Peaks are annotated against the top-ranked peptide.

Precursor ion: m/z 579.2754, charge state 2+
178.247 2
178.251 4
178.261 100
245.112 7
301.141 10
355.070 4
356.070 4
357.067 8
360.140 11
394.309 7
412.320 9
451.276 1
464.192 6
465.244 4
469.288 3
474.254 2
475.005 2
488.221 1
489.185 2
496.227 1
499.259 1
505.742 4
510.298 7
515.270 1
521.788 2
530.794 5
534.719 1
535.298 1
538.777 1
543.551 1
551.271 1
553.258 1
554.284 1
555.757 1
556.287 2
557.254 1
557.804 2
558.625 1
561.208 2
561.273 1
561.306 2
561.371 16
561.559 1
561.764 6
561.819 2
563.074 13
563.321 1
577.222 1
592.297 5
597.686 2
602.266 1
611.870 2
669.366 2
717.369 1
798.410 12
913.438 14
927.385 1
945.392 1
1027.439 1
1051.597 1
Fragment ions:
* 245.112 = y2 +PE
* 360.140 = y3 +D
* 489.185 = y4 +E
* 602.266 = y5 +L
* 499.259 = b4
* 556.287 = b5 +G
* 669.366 = b6 +L
* 798.410 = b7 +E
* 913.438 = b8 +D
* 505.742 = b9++ +P
Interpretation: [Acetyl]-AQRTGLEDPE
ID confidence: near certain
Mods: acetylation on the N-terminus; Chemical formula: C47H76N14O20; Calculated mass: 1156.5360 Da; Error: +0.2 ppm; Share of listed intensity explained: 18%; Protein: Myosin-10 (MYH10, P35580); Order not fixed by the main ion series: A1-T4

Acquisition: Taxonomy: Homo sapiens. Recorded for this sample: material: brain tumor tissue; clinical group: medulloblastoma; extract: HLA class I immunoprecipitation (W6/32). The peptides went into the measurement without being digested by a protease. Precursors were fragmented using CID; instrument: Orbitrap Fusion Lumos.